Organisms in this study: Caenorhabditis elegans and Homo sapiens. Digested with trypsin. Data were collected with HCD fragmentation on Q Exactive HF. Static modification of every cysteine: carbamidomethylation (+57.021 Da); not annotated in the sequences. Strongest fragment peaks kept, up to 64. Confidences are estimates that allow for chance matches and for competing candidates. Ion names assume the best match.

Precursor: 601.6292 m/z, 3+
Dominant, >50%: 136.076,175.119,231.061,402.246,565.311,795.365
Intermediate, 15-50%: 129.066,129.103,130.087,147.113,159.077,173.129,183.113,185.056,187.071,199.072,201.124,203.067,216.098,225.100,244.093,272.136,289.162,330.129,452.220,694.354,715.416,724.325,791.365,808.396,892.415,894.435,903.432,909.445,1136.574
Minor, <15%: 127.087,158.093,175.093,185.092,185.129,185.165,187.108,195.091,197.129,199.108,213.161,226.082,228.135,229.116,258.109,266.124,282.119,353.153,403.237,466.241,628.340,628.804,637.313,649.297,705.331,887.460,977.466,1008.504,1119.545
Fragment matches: int GA at 129.066, immonium Y at 136.076, y1-NH3 at 158.093, int LS-CO at 173.129, y1 at 175.119, int LS-H2O at 183.113, int VL-CO at 185.165, int LS at 201.124, a2 at 203.067, int VL at 213.161, int TN at 216.098, int SH at 225.100, int NE-H2O at 226.082, int LN at 228.135, b2 at 231.061, int NE at 244.093, int HGA at 266.124, y2-NH3 at 272.136, int SHG at 282.119, y2 at 289.162, b3 at 330.129, y3 at 402.246, y4 at 565.311, y11-NH3(2+) at 628.804, y11(2+) at 637.313, b6-H2O at 649.297, y5 at 694.354, b7 at 724.325, y6-NH3 at 791.365, b8 at 795.365, y6 at 808.396, y7-NH3 at 892.415, b9 at 894.435, y7 at 909.445, b10-H2O at 977.466, y8 at 1008.504, y10-NH3 at 1119.545, y10 at 1136.574
Best match: DDVLSHGAVTNEYLNR
P(correct): 99%
Other contenders: none in contention
Calculated monoisotopic mass: 1801.8595 Da | Error: +3.5 ppm | Bond coverage: 13 of 15 | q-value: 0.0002 | Protein: glutamate synthase (NADH) (CELE_W07E11.1, K8F7V7) | Protein's organism: Caenorhabditis elegans | Precursor neutral mass: 1801.866 Da | Stretches of unproven order: L4-S5